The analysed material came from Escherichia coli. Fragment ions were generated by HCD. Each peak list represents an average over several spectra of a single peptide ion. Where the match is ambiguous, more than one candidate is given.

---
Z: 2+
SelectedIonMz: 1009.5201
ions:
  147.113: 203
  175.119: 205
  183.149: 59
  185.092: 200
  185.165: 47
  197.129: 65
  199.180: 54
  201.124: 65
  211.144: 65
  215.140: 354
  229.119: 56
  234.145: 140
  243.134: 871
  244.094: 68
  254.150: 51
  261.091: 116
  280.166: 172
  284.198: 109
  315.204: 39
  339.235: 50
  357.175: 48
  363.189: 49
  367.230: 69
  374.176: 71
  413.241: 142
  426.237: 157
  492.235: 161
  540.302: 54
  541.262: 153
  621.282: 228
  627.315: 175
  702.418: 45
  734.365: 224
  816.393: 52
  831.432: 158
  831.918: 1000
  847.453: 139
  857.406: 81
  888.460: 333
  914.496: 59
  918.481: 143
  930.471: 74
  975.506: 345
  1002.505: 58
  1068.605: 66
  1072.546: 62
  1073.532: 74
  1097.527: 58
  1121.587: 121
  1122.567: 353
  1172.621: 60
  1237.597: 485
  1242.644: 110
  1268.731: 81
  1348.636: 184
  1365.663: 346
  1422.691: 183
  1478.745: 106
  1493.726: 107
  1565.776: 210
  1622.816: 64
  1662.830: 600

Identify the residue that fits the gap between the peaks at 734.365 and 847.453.
Taking the difference yields 113.088, in agreement with leucine or isoleucine (L/I), residue mass 113.084.

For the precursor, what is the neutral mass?
The calculation (m/z − 1.00728) × 2 returns 2017.026 Da.

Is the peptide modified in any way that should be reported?
Yes, it is modified: deamidation on Q16.

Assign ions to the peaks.
  831.918 y15^2
  243.134 b2
  1662.830 y15
  1237.597 y11
  215.140 a2
  1122.567 y10
  1365.663 y12
  975.506 y9
  888.460 y16^2
  621.282 y5
  734.365 y6
  1565.776 y14
  147.113 y1
  185.092 internal PS
  1348.636 y12-17
  492.235 y4
  426.237 internal PSLQ
  541.262 internal PSLQD
  918.481 y8
  234.145 y2
  847.453 y7
  1478.745 y13
  244.094 internal QD
  201.124 internal SL
  211.144 internal LP
  183.149 internal LP-28
  540.302 b5
  363.189 y3
  357.175 internal LQD

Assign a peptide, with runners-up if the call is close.
LELPSLQDFGALLEEQ(+0.98)SK
Assignment confidence: confident, 99%

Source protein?
Pyruvate dehydrogenase E1 component (aceE, P0AFG8), residues 474 to 491.

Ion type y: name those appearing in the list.
y1, y2, y3, y4, y5, y6, y7, y8, y9, y10, y11, y12, y13, y14, y15 and y16.

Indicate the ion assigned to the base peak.
The ion y15^2 accounts for m/z 831.918: the last 15 residues (PSLQDFGALLEEQSK), charge 2+.

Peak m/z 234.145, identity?
The peak at m/z 234.145 comes from y2, that is, the last 2 residues (SK), charge 1+.